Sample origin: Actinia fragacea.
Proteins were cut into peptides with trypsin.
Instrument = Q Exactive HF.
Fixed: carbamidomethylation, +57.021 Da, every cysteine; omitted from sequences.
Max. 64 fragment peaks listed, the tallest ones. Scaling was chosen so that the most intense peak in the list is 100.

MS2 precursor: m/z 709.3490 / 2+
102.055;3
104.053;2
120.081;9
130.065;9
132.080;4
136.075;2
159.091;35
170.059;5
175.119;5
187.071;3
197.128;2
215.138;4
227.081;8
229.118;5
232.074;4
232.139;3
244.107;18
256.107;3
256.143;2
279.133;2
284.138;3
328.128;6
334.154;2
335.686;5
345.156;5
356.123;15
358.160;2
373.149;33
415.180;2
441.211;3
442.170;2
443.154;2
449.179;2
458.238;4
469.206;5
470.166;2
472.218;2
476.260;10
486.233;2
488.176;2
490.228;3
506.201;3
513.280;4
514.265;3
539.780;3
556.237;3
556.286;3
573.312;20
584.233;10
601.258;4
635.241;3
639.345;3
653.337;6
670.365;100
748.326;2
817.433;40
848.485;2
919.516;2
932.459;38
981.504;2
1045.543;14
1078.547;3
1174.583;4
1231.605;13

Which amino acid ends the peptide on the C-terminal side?
Arginine, R.

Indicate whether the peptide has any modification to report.
Negative.

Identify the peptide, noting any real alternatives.
* WGEIDFPPPFGR, 99%

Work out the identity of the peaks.
  102.055 immonium E
  120.081 immonium F
  159.091 immonium W
  175.119 y1+
  187.071 int. GE
  229.118 int. ID
  232.139 y2+
  244.107 b2+
  335.686 y6++
  345.156 a3+
  358.160 int. EID
  373.149 b3+
  415.180 int. GEID
  458.238 a4+
  476.260 y4+
  486.233 b4+
  514.265 y9-H2O++
  556.286 y5-NH3+
  573.312 y5+
  601.258 b5+
  653.337 y6-NH3+
  670.365 y6+
  748.326 b6+
  817.433 y7+
  932.459 y8+
  1045.543 y9+
  1174.583 y10+
  1231.605 y11+

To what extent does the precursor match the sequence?
Since the calculated m/z is 709.3486, the error works out to +0.6 ppm.

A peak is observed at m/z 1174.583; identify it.
Ion: y10+. m/z: 1174.583. Corresponds to the last 10 residues (EIDFPPPFGR), charge 1+.